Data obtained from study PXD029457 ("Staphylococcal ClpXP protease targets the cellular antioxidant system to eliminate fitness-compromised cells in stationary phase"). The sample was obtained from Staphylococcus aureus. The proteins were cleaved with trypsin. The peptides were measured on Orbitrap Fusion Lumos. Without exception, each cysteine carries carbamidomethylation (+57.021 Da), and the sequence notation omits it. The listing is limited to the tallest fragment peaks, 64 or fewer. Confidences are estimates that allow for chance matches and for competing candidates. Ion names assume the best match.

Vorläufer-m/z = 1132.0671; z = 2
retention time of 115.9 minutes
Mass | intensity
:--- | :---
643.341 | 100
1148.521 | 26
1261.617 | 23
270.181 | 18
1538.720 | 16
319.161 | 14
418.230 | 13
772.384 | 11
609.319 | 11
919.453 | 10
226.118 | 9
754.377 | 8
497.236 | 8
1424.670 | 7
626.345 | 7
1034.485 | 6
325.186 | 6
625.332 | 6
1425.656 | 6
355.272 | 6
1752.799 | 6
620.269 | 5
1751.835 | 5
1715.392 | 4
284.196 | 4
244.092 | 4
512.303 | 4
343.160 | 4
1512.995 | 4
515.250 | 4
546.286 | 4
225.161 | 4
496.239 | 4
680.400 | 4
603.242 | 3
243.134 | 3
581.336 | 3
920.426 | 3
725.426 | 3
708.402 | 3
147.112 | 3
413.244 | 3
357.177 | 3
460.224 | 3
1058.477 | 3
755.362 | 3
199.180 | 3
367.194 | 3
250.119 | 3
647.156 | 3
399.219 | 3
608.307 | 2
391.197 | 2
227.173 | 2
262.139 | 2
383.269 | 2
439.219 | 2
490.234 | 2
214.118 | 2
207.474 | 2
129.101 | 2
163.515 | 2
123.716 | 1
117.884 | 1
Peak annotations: 147.11 y1 | 262.14 y2 | 319.16 y3 | 418.23 y4 | 546.29 y5 | 643.34 y6 | 772.38 y7 | 919.45 y8 | 1034.49 y9 | 1148.52 y10 | 1261.62 y11 | 1424.67 y12 | 1538.72 y13 | 1751.84 y15 | 270.18 b3 | 383.27 b4 | 512.30 b5 | 626.35 b6 | 725.43 b7 | 625.33 y6-H2O | 754.38 y7-H2O | 755.36 y7-NH3 | 609.32 b6-NH3 | 708.40 b7-NH3 | 129.10 a2 | 355.27 a4 | 214.12 NV internal | 226.12 PQ internal | 243.13 IE internal | 244.09 EN internal | 284.20 GLI internal | 325.19 PQV internal | 343.16 ENV internal | 357.18 IEN internal | 391.20 NYL internal | 497.24 PQVGD internal
Likeliest peptide: VGLIENVNYLNDFEPQVGDK
Estimated probability: 0.99
Modifications: none | Theoretical neutral mass: 2262.1168 Da | Matched intensity: 81% | Bond coverage: 17 of 19 | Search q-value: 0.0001 | Species: Staphylococcus aureus | Measured neutral mass: 2262.120 Da